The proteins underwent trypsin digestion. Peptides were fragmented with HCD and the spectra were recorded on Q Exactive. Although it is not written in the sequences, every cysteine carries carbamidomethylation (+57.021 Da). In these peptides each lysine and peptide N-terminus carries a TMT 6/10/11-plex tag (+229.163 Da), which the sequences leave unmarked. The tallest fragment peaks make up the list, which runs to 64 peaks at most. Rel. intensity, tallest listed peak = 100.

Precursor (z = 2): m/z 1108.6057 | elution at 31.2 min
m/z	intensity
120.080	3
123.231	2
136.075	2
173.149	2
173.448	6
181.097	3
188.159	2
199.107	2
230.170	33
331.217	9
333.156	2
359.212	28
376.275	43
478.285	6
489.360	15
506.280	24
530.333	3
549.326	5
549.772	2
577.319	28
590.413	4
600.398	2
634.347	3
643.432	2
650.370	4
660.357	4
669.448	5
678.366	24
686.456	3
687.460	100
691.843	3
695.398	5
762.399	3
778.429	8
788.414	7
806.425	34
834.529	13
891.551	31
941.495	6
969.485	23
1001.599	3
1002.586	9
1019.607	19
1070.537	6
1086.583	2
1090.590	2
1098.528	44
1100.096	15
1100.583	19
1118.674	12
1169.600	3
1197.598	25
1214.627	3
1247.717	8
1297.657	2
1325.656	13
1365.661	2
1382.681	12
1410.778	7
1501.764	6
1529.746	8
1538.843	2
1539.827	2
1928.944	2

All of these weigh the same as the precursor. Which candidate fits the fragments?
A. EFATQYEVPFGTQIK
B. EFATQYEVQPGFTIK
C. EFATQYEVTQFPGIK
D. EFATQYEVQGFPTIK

Chosen: D (EFATQYEVQGFPTIK).

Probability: 0.99
Fragment matches:
687.460,y(4)
1098.528,b(7)
376.275,y(1)
806.425,b(5)
230.170,cleaved tag
891.551,y(6)
577.319,b(3)
359.212,b(1)
1197.598,b(8)
506.280,b(2)
678.366,b(4)
969.485,b(6)
1019.607,y(7)
489.360,y(2)
1100.096,prec-NH3++
1325.656,b(9)
834.529,y(5)
1118.674,y(8)
1382.681,b(10)
331.217,a(1)
1002.586,y(7)-NH3
1247.717,y(9)
778.429,a(5)
1529.746,b(11)
788.414,b(5)-H2O
1410.778,y(10)
941.495,a(6)
1070.537,a(7)
478.285,a(2)
549.326,a(3)
669.448,y(4)-H2O
590.413,y(3)
650.370,a(4)
660.357,b(4)-H2O
1169.600,a(8)
120.080,immonium F
181.097,internal PT-H2O
1001.599,y(7)-H2O
136.075,immonium Y
1365.661,b(10)-NH3
1538.843,y(11)
199.107,internal PT
1297.657,a(9)
333.156,internal QGF